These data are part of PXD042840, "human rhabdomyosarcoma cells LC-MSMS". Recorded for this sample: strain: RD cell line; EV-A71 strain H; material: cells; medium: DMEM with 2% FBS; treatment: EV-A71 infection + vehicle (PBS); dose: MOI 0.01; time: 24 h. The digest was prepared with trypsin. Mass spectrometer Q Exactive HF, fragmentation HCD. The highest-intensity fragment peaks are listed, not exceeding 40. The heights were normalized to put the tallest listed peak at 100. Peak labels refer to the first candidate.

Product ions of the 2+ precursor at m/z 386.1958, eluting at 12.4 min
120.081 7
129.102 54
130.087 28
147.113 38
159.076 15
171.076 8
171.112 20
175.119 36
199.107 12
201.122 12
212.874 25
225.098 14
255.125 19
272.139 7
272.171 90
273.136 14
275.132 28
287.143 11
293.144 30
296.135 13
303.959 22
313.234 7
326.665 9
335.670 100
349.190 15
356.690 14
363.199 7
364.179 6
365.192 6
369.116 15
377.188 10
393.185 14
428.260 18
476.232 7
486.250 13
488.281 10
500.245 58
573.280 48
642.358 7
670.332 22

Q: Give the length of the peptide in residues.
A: 7 residues in total.

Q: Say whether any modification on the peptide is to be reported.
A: No, there is none to report.

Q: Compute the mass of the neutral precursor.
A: 770.377 Da = 2 × (m/z − 1.00728).

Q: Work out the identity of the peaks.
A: 147.113 y1 +K, 349.190 y3 +AM, 486.250 y4 +H, 573.280 y5 +S, 287.143 y5++, 670.332 y6 +P, 335.670 y6++, 199.107 b2 +TP, 129.102 y1-H2O, 130.087 y1-NH3, 326.665 y6-H2O++, 171.112 a2, 377.188 precursor-H2O++, 296.135 internal SHA, 393.185 internal PSHA

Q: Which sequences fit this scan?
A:
- TPSHAMK | 98%

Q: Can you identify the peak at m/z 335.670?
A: The identity of the m/z 335.670 peak is y6++: the last 6 residues (PSHAMK), charge 2+.